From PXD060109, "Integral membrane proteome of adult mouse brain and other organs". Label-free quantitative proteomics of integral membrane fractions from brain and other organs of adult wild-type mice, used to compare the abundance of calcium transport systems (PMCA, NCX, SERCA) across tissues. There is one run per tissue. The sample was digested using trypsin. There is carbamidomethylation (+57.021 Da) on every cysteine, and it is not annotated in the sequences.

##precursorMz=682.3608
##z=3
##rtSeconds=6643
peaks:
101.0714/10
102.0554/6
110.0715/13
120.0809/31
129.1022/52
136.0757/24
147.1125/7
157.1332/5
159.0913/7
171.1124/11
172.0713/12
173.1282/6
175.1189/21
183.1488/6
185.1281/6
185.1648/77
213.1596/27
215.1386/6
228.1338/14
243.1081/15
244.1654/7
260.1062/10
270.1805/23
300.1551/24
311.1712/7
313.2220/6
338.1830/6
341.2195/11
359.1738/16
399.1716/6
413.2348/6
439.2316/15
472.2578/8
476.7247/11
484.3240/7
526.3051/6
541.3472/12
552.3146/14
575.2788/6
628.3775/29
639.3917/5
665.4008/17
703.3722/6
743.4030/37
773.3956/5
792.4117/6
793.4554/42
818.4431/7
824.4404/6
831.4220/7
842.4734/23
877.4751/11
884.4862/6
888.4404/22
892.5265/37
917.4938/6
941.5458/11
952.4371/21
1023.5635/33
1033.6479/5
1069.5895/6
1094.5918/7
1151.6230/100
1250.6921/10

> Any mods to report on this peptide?
Nope.

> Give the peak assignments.
175.1189 (y1), 484.3240 (y4), 541.3472 (y5), 628.3775 (y6), 743.4030 (y7), 842.4734 (y8), 941.5458 (y9), 1069.5895 (y10), 172.0713 (b2), 243.1081 (b3), 526.3051 (y10-H2O(2+)), 338.1830 (b4-H2O), 101.0714 (Imm-Q), 102.0554 (Imm-E), 136.0757 (Imm-Y)

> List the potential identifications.
GNALQYETVQVVDSGPVLR
Confidence: confident
Looks chimeric with: IVGAMVQIITYR (2+, m/z 682.39): 213.1596 (b2), 270.1805 (b3), 341.2195 (b4), 439.2316 (y3), 472.2578 (b5), 552.3146 (y4), 665.4008 (y5), 793.4554 (y6), 892.5265 (y7), 1023.5635 (y8), 1151.6230 (y10), 1250.6921 (y11)